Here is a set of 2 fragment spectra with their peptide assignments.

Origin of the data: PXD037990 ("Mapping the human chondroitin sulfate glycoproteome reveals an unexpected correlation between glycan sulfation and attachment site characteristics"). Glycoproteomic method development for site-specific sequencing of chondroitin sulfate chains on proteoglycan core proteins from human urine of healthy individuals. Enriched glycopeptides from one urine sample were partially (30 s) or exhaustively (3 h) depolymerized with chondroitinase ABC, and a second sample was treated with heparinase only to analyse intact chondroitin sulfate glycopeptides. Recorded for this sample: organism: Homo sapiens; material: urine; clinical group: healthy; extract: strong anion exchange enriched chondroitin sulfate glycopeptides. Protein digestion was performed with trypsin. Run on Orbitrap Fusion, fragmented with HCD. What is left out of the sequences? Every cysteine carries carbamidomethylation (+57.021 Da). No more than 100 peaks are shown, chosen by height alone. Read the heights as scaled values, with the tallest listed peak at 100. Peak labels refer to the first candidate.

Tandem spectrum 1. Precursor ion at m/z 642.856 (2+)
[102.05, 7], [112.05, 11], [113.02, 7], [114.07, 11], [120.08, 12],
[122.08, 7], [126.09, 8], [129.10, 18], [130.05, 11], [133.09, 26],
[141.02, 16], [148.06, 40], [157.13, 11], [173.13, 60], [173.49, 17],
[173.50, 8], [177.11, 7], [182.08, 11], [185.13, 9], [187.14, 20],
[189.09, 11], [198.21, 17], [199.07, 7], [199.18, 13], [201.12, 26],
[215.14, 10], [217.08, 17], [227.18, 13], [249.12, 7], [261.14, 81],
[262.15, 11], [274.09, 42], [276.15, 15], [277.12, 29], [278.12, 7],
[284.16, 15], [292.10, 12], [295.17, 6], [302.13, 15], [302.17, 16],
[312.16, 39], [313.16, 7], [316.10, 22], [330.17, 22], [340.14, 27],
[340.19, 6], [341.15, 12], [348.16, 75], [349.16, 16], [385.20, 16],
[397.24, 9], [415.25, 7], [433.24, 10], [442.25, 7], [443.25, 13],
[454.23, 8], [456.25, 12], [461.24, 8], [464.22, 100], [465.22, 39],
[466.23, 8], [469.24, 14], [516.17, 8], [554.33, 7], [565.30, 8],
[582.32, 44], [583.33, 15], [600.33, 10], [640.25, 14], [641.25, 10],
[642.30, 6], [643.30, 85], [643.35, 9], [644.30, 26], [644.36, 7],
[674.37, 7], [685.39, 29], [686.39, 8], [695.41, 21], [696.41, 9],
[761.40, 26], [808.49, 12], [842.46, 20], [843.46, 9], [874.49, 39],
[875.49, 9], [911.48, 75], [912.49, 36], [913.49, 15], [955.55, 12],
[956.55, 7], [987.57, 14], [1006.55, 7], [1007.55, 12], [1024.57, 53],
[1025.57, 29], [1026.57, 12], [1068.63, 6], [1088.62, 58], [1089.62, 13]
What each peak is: 148.06 -> y1 | 261.14 -> y2 | 600.33 -> y5 | 842.46 -> y7 | 955.55 -> y8 | 1068.63 -> y9 | 217.08 -> b2 | 330.17 -> b3 | 443.25 -> b4 | 685.39 -> b6 | 911.48 -> b8 | 456.25 -> b8 2+ | 1024.57 -> b9 | 130.05 -> y1-H2O | 199.07 -> b2-H2O | 312.16 -> b3-H2O | 1006.55 -> b9-H2O | 1007.55 -> b9-NH3 | 189.09 -> a2 | 302.17 -> a3 | 415.25 -> a4 | 340.19 -> PEI internal | 341.15 -> NPE internal | 454.23 -> NPEI internal | 469.24 -> KNPE internal | 102.05 -> imm(E) | 262.15 -> y2 M+1 | 313.16 -> b3-H2O M+1 | 686.39 -> b6 M+1 | 843.46 -> y7 M+1 | 912.49 -> b8 M+1 | 913.49 -> b8 M+2 | 956.55 -> y8 M+1 | 1025.57 -> b9 M+1 | 1026.57 -> b9 M+2
Rank 1: DTLIKNPEILE
Match confidence: 0.99
Chemical formula: C57H97N13O20
Cleavage: one end was not made by the enzyme

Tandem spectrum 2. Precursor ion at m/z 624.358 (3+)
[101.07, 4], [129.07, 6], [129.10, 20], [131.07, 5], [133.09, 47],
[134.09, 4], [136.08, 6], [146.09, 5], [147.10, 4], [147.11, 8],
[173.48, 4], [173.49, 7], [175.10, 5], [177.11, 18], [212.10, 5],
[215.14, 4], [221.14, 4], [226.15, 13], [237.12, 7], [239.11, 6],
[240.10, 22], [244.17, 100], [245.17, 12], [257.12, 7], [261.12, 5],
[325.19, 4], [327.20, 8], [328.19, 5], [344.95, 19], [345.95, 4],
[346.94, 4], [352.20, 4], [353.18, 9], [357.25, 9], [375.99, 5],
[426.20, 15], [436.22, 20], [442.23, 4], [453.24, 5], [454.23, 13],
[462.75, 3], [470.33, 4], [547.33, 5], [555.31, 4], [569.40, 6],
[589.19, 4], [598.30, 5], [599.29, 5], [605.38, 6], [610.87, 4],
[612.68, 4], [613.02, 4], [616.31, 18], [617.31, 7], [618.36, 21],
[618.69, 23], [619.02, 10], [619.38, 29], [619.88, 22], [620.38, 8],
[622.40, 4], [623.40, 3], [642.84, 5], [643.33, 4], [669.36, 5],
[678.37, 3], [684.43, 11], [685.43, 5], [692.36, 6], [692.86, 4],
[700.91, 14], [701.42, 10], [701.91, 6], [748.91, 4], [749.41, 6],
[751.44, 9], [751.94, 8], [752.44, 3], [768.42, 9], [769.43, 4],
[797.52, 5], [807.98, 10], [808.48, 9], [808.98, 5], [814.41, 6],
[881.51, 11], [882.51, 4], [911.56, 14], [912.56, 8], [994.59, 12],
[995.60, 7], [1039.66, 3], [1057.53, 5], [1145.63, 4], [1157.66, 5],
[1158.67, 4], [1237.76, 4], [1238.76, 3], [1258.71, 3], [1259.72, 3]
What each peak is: 147.11 -> y1 | 244.17 -> y2 | 357.25 -> y3 | 470.33 -> y4 | 569.40 -> y5 | 684.43 -> y6 | 797.52 -> y7 | 911.56 -> y8 | 1039.66 -> y9 | 1237.76 -> y11 | 619.38 -> y11 2+ | 700.91 -> y12 2+ | 751.44 -> y13 2+ | 807.98 -> y14 2+ | 257.12 -> b2 | 129.10 -> y1-H2O | 226.15 -> y2-H2O | 610.87 -> y11-NH3 2+ | 239.11 -> b2-H2O | 240.10 -> b2-NH3 | 352.20 -> b3-H2O | 353.18 -> b3-NH3 | 453.24 -> b4-H2O | 454.23 -> b4-NH3 | 616.31 -> b5-H2O | 814.41 -> b7-H2O | 1057.53 -> b9-NH3 | 642.84 -> b11-H2O 2+ | 643.33 -> b11-NH3 2+ | 692.36 -> b12-H2O 2+ | 748.91 -> b13-H2O 2+ | 749.41 -> b13-NH3 2+ | 101.07 -> a1 | 618.36 -> precursor-H2O 3+ | 215.14 -> LT internal | 261.12 -> YP internal | 327.20 -> PTK internal | 328.19 -> IDV internal | 442.23 -> NIDV internal | 669.36 -> PTKNID internal | 136.08 -> imm(Y) | 245.17 -> y2 M+1 | 617.31 -> b5-H2O M+1 | 618.69 -> precursor-H2O 3+ M+1 | 619.02 -> precursor-H2O 3+ M+2 | 619.88 -> y11 2+ M+1 | 620.38 -> y11 2+ M+2 | 685.43 -> y6 M+1 | 692.86 -> b12-H2O 2+ M+1 | 701.42 -> y12 2+ M+1 | 701.91 -> y12 2+ M+2 | 751.94 -> y13 2+ M+1 | 752.44 -> y13 2+ M+2 | 808.48 -> y14 2+ M+1 | 808.98 -> y14 2+ M+2 | 912.56 -> y8 M+1 | 1238.76 -> y11 M+1
Rank 1: QQLTYPTKNIDVIIPK
Match confidence: 0.99
Chemical formula: C86H143N21O25
Cleavage: one end was not made by the enzyme